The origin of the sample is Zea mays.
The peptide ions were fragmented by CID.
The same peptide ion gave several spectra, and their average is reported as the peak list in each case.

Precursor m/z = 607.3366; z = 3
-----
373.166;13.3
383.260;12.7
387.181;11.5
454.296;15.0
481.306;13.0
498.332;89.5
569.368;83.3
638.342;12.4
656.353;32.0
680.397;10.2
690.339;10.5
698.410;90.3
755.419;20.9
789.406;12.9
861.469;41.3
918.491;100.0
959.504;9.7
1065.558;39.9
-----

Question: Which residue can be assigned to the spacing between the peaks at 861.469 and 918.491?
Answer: Delta = 57.022; match: glycine (G) (residue mass 57.021).

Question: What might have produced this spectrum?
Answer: AVVLASDVFGYEAPLLR
Assignment confidence: 99%

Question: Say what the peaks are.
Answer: internal ASDV (373.17), b4 (383.26), internal LASD (387.18), b5 (454.30), y4-NH3 (481.31), y4 (498.33), y5 (569.37), b7-H2O (638.34), b7 (656.35), y6-H2O (680.40), y6 (698.41), b8 (755.42), y7 (861.47), y8 (918.49), b10 (959.50), y9 (1065.56)

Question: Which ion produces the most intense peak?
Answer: That peak, m/z 918.491, is y8: the last 8 residues (GYEAPLLR), charge 1+.